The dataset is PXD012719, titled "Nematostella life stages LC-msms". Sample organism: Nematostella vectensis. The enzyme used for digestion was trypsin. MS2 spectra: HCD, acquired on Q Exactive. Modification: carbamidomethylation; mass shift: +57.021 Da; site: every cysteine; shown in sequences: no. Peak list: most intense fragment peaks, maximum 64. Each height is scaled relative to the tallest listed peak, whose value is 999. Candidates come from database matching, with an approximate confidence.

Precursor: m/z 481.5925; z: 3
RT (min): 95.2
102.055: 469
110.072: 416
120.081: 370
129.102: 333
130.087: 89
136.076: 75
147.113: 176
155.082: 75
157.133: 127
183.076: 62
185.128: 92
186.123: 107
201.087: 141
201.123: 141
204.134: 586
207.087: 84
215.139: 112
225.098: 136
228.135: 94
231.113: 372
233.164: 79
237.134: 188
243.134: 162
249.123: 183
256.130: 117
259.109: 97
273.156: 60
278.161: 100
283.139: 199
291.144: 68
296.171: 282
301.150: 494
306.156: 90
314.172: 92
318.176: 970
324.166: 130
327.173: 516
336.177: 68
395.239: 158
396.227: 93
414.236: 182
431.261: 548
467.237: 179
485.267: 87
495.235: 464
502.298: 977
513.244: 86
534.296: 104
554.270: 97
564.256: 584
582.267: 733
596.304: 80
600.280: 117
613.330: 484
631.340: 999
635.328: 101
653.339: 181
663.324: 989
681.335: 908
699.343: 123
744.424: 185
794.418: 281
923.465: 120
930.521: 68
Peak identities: y1 +K at 147.113 | y2 +G at 204.134 | y3 +N at 318.176 | y4 +L at 431.261 | y5 +A at 502.298 | y6 +E at 631.340 | y7 +I at 744.424 | y9 +SV at 930.521 | y10++ +H at 534.296 | b4 at 513.244 | b5 +S at 600.280 | b6 +V at 699.343 | y1-H2O at 129.102 | y1-NH3 at 130.087 | y2-H2O at 186.123 | y3-NH3 at 301.150 | y4-NH3 at 414.236 | y5-NH3 at 485.267 | y6-H2O at 613.330 | b2-H2O at 259.109 | b4-H2O at 495.235 | b5-H2O at 582.267 | b6-H2O at 681.335 | b7-H2O at 794.418 | b8-H2O at 923.465 | a1 at 102.055 | a2 at 249.123 | internal-AL-CO at 157.133 | internal-EA-H2O at 183.076 | internal-AL at 185.128 | internal-EA at 201.087 | internal-HS-H2O at 207.087 | internal-IE-CO at 215.139 | internal-HS at 225.098 | internal-LN at 228.135 | internal-VH at 237.134 | internal-IE at 243.134 | internal-VHS-H2O at 306.156 | internal-IEA at 314.172 | internal-VHS at 324.166 | imm H at 110.072 | imm F at 120.081
What it could be:
1. EFVHSVIEALNGK | 99%
Mods: none
Formula: C65H103N17O20
Precursor mass error: -0.6 ppm
Matched intensity: 73%
Bond coverage: 10 of 12
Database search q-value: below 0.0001
Measured neutral mass: 1441.756 Da
Stretches of unproven order: E1-V3